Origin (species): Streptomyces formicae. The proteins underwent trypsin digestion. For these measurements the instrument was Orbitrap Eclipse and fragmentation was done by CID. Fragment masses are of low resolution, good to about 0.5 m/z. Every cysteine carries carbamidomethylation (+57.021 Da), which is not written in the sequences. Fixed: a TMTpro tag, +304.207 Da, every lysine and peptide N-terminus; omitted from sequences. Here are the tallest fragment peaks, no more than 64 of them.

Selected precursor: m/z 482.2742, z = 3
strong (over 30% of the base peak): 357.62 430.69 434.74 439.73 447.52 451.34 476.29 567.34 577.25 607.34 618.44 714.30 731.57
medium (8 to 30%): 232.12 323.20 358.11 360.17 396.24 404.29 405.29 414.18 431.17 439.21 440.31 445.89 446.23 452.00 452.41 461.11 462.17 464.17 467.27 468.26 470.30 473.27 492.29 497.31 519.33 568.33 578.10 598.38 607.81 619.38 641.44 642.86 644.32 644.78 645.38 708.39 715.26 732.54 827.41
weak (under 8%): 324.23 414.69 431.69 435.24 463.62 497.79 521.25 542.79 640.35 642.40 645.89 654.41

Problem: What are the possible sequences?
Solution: TIVIHDTEGR, probability 0.99

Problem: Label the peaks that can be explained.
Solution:
| m/z | ion |
|---|---|
| 232.12 | y2 |
| 357.62 | y6²⁺ |
| 414.18 | y7²⁺ |
| 434.74 | b5²⁺ |
| 462.17 | y4 |
| 463.62 | y8²⁺ |
| 476.29 | parent-H2O³⁺ |
| 492.29 | b6²⁺ |
| 519.33 | b2 |
| 542.79 | b7²⁺ |
| 577.25 | y5 |
| 578.10 | y5 iso1 |
| 607.34 | b8²⁺ |
| 618.44 | b3 |
| 619.38 | b3 iso1 |
| 714.30 | y6 |
| 715.26 | y6 iso1 |
| 731.57 | b4 |
| 732.54 | b4 iso1 |
| 827.41 | y7 |

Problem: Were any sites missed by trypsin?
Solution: There are none.